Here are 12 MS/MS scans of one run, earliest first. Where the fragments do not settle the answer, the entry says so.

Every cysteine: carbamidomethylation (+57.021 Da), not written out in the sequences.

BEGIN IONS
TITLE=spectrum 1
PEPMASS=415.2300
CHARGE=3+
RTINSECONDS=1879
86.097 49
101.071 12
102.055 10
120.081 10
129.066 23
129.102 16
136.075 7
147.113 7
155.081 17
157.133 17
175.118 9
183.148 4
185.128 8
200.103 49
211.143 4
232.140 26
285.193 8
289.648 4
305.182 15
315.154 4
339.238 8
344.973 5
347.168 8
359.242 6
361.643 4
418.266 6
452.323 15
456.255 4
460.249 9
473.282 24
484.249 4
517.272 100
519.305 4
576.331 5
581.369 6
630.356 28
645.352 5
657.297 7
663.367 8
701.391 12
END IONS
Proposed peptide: KHEDFINAIR via the M+1 peak
Certainty: 65%
Could also be: none
Measured neutral mass: 1242.668 Da (M+1 peak)
Fragment annotation: immonium L/I 86.097, immonium E 102.055, immonium F 120.081, y1 175.118, y3 359.242, y4-NH3 456.255, y4 473.282, b5 657.297

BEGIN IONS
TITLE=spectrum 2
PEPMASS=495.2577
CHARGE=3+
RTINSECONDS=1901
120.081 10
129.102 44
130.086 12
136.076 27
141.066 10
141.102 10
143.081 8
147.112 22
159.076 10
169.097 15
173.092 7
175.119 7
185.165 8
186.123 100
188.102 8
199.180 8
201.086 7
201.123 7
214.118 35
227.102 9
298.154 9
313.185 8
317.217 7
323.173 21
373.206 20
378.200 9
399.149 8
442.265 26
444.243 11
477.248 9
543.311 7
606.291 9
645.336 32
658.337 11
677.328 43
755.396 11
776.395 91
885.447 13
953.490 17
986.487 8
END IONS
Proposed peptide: NTWKPTPDVAPEK via the M+1 peak
Certainty: 95%
Could also be: none
Mods: none
Chemical formula: C67H103N17O21
Calculated monoisotopic mass: 1481.7514 Da
Intensity explained: 25%
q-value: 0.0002
Measured neutral mass: 1482.751 Da (M+1 peak)
Order taken from the database: N1-K4, P5-T6, P11-E12
Fragment annotation: y1-H2O 129.102, y1-NH3 130.086, y1 147.112, a2 188.102, y3 373.206, y7++ 378.200, y4 444.243, y9++ 477.248, y5 543.311, y6 658.337, y7 755.396, y9 953.490

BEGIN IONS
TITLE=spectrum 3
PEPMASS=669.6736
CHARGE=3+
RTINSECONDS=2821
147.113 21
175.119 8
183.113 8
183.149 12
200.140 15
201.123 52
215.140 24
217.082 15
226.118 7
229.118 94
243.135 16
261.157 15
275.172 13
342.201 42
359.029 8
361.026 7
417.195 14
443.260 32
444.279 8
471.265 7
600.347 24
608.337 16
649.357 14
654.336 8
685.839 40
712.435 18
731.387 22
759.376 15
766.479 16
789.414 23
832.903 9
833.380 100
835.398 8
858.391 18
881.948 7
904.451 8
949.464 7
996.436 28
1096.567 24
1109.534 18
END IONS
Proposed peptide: EVLFFPAM[+15.9949]KPDDPNKNK via the M+1 peak
Certainty: 90%
Could also be: none
Mods: oxidation on M8
Chemical formula: C91H140N22O27S
Calculated monoisotopic mass: 2004.9979 Da
Intensity explained: 38%
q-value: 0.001
Protein match: Lysine--tRNA ligase (100114247, A0A7M7IQY8)
Protein positions: 582-598
Taxon: Nasonia vitripennis
Measured neutral mass: 2005.999 Da (M+1 peak)
Order taken from the database: E1-V2, P6-D12, P13-K15
Fragment annotation: y1 147.113, a2 201.123, b2 229.118, y2 261.157, b3 342.201, b4-H2O 471.265, y5 600.347, y12++ 685.839, y13++ 759.376, y14++ 832.903

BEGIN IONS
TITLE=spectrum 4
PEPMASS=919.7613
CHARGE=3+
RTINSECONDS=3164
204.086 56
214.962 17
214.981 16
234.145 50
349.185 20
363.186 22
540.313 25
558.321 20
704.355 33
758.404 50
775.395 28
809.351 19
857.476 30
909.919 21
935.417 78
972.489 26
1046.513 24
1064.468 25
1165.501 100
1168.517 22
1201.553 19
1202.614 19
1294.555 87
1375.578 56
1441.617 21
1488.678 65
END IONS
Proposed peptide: KTNTIAEVDTQNFETECANNLESK via the M+1 peak
Certainty: 95%
Could also be: none
Mods: only the fixed ones
Chemical formula: C113H182N32O46S
Calculated monoisotopic mass: 2755.2607 Da
Intensity explained: 63%
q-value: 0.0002
Measured neutral mass: 2756.262 Da (M+1 peak)
Order taken from the database: K1-I5, A6-E7, T10-N12, N19-L21, S23-K24
Fragment annotation: y2 234.145, y3 363.186, b5-H2O 540.313, b5 558.321, y6 704.355, b7 758.404, y7 775.395, b8 857.476, y8 935.417, b9 972.489, y9 1064.468, y10 1165.501, y11 1294.555, y12 1441.617

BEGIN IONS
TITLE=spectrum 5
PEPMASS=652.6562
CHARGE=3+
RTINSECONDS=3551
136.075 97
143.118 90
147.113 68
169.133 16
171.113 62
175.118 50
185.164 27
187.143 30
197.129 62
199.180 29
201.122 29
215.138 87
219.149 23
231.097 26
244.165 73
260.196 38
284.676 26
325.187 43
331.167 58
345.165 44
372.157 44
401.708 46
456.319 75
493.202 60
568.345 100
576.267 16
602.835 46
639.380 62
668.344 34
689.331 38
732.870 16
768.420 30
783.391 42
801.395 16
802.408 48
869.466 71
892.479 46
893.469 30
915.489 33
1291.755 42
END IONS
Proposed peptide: ELM[+15.9949]TEMGYDGDKIPVIK via the M+1 peak
Certainty: 90%
Could also be: none
Mods: oxidation on M3
Chemical formula: C85H139N19O29S2
Calculated monoisotopic mass: 1953.9428 Da
Intensity explained: 29%
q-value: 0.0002
Protein match: Elongation factor Tu (100121273, A0A7M7H1V9)
Protein positions: 206-222
Taxon: Nasonia vitripennis
Measured neutral mass: 1954.947 Da (M+1 peak)
Order taken from the database: E1-M3, G7-I13, P14-V15
Fragment annotation: immonium Y 136.075, y1 147.113, a2 215.138, y2 260.196, b3-H2O 372.157, y4 456.319, y11++ 602.835, y12++ 668.344, y13++ 732.870, y14++ 783.391

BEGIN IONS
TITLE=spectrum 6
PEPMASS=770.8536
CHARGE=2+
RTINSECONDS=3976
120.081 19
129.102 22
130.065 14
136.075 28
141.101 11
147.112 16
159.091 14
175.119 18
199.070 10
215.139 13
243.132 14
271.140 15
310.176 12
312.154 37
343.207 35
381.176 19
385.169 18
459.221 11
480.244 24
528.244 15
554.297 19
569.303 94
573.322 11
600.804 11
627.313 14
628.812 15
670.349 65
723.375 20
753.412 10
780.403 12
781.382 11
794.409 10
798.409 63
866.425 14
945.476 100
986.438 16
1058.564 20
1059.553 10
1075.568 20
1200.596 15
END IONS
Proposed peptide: VSS[+79.9663]ELFQTPEPAR
Certainty: 75%
Could also be: VS[+79.9663]SELFQTPEPAR (20%)
Positional isomers that this scan does not fully resolve.
Protein match: Uncharacterized protein (A0A7M7TDL7)
Protein positions: 156-168
Taxon: Nasonia vitripennis
Measured neutral mass: 1539.693 Da
Fragment annotation for the first candidate: immonium F 120.081, y1 175.119, internal EL-CO 215.139, internal EL 243.132, y3 343.207, b4-H3PO4 385.169, y5 569.303, y11-H3PO4++ 628.812, y6 670.349, y7-H2O 780.403, y7-NH3 781.382, y7 798.409, y8 945.476, y9 1058.564

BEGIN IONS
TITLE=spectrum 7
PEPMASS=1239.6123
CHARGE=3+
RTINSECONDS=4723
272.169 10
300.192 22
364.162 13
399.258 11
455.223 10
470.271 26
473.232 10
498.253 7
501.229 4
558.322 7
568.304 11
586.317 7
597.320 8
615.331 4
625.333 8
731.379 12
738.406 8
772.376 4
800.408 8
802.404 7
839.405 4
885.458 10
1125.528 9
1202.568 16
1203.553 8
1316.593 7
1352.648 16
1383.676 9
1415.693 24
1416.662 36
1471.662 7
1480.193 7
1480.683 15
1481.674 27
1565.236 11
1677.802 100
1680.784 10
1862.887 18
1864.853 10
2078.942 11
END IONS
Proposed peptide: IGTSGGIGIEPGTVVISEGAVDEM[+15.9949]INPYHEQAICGK via the M+2 peak
Certainty: 50%
Could also be: IGTSGGIGIEP[+15.9949]GTVVISEGAVDEMINPYHEQAICGK via the M+2 peak (10%)
Positional isomers that this scan does not fully resolve.
Measured neutral mass: 3715.815 Da (M+2 peak)
Fragment annotation for the first candidate: internal TVV 300.192, y3 364.162, internal VVIS 399.258, b6-H2O 455.223, b6 473.232, a7 558.322, b7-H2O 568.304, b7 586.317, b8-H2O 625.333, b9-H2O 738.406, b10 885.458, y10 1202.568, y11 1316.593, y27-NH3++ 1471.662, y27++ 1480.193, y27++ isotope 1480.683, y29++ 1565.236

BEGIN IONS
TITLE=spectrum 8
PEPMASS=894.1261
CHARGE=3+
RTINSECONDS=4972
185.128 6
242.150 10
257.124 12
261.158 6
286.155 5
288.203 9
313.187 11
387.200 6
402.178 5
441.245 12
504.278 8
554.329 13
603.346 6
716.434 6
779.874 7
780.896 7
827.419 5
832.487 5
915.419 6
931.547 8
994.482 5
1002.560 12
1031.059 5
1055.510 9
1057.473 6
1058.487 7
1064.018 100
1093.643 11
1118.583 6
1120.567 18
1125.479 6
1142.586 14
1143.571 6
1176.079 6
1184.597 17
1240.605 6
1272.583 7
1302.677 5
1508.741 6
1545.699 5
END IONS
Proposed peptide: ALQQLPTVIADNGGYDSAQLVSELR and a sodium ion in place of a proton (+21.982 Da), position not fixed by the fragments
Certainty: 40%
Could also be: none
Measured neutral mass: 2679.356 Da
Fragment annotation: b2 185.128, internal LQ 242.150, internal QQ 257.124, y2 288.203, b3 313.187, b4 441.245, y4 504.278, b5 554.329, y5 603.346, y6 716.434, y9 1002.560, y20-NH3++ 1055.510, y20++ 1064.018, y21++ 1120.567, y22-NH3++ 1176.079, y22++ 1184.597, y14 1508.741

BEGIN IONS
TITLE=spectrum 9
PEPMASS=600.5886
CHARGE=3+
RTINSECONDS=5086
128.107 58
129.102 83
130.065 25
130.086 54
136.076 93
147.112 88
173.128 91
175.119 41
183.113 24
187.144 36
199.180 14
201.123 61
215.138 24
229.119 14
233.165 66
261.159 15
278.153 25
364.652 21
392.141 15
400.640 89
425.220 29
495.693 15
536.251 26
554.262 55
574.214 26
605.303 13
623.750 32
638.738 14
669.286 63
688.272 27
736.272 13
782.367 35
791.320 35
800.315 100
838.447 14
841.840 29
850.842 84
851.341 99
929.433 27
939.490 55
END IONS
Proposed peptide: VTGPEYDAFIDEFMK and a calcium ion in place of two protons (+37.947 Da), position not fixed by the fragments
Certainty: 90%
Could also be: none
Measured neutral mass: 1798.744 Da
Fragment annotation: y1-H2O 129.102, y1-NH3 130.086, immonium Y 136.076, y1 147.112, a2 173.128, b2-H2O 183.113, b2 201.123, internal ID 229.119, internal FI-CO 233.165, internal FI 261.159, y2 278.153, internal DEF 392.141, y3 425.220, y4-H2O 536.251, y4 554.262, y5 669.286, y6 782.367, y13-H2O++ 791.320, y13++ 800.315, y14-H2O++ 841.840, y14++ 850.842, y14++ isotope 851.341, y7 929.433

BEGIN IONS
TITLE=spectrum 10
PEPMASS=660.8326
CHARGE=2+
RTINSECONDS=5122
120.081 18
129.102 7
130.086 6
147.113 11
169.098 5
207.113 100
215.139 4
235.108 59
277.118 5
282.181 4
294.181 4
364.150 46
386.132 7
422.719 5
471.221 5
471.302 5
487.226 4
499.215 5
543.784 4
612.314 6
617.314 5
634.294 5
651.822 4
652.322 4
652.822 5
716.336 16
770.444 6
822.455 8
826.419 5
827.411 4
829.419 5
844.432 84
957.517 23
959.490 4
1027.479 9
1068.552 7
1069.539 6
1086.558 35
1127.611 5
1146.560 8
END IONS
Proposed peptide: no reliable match
Measured neutral mass: 1319.651 Da

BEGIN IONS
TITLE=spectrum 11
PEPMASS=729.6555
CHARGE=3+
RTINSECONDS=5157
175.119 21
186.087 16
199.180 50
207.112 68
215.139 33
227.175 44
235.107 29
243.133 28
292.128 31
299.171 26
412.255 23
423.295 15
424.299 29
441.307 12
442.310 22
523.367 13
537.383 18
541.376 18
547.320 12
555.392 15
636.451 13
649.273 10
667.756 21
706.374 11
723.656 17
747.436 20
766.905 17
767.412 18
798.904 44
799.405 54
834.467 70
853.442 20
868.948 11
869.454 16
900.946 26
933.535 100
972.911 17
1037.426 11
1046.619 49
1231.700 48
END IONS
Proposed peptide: IEIESFFEGEDFSETLTR with a potassium ion in place of a proton (+37.956 Da) (unlocalised)
Certainty: 40%
Could also be: none
Measured neutral mass: 2185.945 Da
Fragment annotation: y1 175.119, a2 215.139, b2 243.133, y6 706.374, prec-H2O+++ 723.656, y7 853.442, y16++ 972.911, y17++ 1037.426

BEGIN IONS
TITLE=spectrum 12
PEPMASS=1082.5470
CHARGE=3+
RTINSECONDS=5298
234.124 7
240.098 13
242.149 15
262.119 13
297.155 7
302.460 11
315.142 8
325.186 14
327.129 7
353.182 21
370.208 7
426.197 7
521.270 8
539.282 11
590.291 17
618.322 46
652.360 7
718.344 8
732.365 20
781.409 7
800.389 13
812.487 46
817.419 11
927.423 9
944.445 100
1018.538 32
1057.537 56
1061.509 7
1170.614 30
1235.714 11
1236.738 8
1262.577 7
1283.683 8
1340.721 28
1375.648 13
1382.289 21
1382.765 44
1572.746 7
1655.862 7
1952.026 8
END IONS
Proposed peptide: NFTNIQVDESNILTWQGLILPDNPPYNK via the M+2 peak
Certainty: 50%
Could also be: NFTNIQVDESNILTWQ[+0.9840]GLILPDNPPYNK via the M+1 peak (45%)
Either deamidation, or the instrument picked a heavier isotope.
Protein match: Ubiquitin-conjugating enzyme E2-18 kDa (100115066, A0A7M7HHA7)
Protein positions: 21-48
Taxon: Nasonia vitripennis
Measured neutral mass: 3244.619 Da (M+2 peak)
Fragment annotation for the first candidate: a2 234.124, internal IQ 242.149, b2 262.119, internal WQ 315.142, internal PDN 327.129, y4 521.270, b5 590.291, y5 618.322, b6 718.344, y6 732.365, b7-NH3 800.389, b7 817.419, y8-NH3 927.423, y8 944.445, y9 1057.537, y10 1170.614, b11 1262.577, y11 1283.683, y12 1340.721, b12 1375.648, b14-NH3 1572.746

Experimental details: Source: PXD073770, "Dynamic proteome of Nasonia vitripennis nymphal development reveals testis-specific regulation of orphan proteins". The biological source of the sample is Nasonia vitripennis. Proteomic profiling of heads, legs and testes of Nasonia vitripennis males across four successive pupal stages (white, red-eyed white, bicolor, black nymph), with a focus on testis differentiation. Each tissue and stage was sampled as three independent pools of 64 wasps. The protease here was trypsin. Run on Q Exactive HF.